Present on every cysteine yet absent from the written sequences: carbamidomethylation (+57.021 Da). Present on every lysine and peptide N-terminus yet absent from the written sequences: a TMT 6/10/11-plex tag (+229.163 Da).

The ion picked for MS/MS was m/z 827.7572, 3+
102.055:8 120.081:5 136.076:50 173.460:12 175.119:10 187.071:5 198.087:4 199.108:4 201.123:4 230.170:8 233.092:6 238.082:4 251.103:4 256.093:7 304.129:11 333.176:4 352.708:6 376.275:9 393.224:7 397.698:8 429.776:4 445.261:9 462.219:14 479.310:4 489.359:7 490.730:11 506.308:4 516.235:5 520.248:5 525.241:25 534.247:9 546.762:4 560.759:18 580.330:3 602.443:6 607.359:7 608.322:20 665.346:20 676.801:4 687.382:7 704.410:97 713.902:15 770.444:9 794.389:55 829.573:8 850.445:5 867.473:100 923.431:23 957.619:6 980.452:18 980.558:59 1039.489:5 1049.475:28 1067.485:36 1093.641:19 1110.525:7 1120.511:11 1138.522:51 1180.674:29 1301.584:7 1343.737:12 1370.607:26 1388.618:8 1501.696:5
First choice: TNYGEEGSAYSLLYPTIFAR
Confidence: confident
Monoisotopic mass: 2480.2426 Da | Mass error: +2.9 ppm | Share of listed intensity explained: 79% | Cleavages seen: 17 of 19 | Protein: EF-hand domain-containing family member B (EFHB, Q8N7U6) | Observed mass: 2480.250 Da
Identified fragments: E immonium at 102.055, F immonium at 120.081, Y immonium at 136.076, y1 at 175.119, GE internal at 187.071, PT internal at 199.108, SL internal at 201.123, intact tag at 230.170, YS-H2O internal at 233.092, YS internal at 251.103, y6 2+ at 352.708, y3 at 393.224, b2 at 445.261, y4 at 506.308, a3 at 580.330, y5 at 607.359, b3 at 608.322, b4 at 665.346, y6-NH3 at 687.382, y6 at 704.410, b5 at 794.389, y7-NH3 at 850.445, y7 at 867.473, b6 at 923.431, b7 at 980.452, y8 at 980.558, a8 at 1039.489, b8-H2O at 1049.475, b8 at 1067.485, y9 at 1093.641, a9 at 1110.525, b9-H2O at 1120.511, b9 at 1138.522, y10 at 1180.674, b10 at 1301.584, y11 at 1343.737, b11-H2O at 1370.607, b11 at 1388.618, b12 at 1501.696

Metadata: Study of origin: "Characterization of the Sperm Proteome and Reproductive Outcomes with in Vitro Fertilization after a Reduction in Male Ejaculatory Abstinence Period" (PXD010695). The sample was taken from Homo sapiens. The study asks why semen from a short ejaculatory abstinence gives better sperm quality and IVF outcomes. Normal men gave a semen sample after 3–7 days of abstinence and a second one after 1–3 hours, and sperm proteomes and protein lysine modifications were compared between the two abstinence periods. Conditions of this sample: material: sperm from semen; clinical group: normal. For digestion, trypsin was used. MS2 spectra: HCD, acquired on Orbitrap Fusion.